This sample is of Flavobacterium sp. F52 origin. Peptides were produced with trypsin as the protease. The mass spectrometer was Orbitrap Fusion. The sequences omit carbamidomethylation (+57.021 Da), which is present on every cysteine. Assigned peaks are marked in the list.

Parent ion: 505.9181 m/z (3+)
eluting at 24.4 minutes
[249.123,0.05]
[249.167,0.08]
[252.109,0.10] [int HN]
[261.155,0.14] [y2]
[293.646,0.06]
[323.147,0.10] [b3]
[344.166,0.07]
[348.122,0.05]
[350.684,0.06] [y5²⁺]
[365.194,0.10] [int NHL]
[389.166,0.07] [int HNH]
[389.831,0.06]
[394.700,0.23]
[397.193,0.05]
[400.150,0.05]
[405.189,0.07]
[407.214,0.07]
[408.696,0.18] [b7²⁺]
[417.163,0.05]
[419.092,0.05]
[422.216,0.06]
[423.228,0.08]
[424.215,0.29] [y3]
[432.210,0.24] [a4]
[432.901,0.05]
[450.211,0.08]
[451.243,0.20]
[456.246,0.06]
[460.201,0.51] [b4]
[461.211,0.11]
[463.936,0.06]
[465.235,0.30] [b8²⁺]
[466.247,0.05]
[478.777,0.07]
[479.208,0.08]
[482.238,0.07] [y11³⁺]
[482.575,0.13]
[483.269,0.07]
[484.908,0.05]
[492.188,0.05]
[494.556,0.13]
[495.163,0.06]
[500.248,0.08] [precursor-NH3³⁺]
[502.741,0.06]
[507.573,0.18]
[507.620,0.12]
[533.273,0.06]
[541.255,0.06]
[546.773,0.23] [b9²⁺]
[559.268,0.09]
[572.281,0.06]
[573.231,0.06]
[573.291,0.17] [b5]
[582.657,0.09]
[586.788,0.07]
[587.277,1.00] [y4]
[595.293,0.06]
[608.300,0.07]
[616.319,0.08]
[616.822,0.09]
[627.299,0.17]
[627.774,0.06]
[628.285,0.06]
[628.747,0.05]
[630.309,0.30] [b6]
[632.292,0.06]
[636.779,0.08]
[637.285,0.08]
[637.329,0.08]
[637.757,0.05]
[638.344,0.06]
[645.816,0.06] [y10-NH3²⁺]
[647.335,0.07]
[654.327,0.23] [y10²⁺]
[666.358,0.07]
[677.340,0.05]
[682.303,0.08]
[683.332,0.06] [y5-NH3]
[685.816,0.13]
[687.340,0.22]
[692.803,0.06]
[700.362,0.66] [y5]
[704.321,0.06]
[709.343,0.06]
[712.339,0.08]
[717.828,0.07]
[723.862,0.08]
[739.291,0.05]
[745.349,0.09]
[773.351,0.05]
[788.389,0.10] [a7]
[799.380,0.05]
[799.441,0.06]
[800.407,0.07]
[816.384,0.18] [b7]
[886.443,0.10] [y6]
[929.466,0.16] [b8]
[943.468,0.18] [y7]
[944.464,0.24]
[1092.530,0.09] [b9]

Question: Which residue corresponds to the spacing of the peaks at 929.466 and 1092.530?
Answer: Between the peaks lies a gap of 163.064, matching tyrosine (Y), for which the residue mass is 163.063.

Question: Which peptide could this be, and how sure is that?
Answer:
#1 AHNHLGWIYYNK (0.99)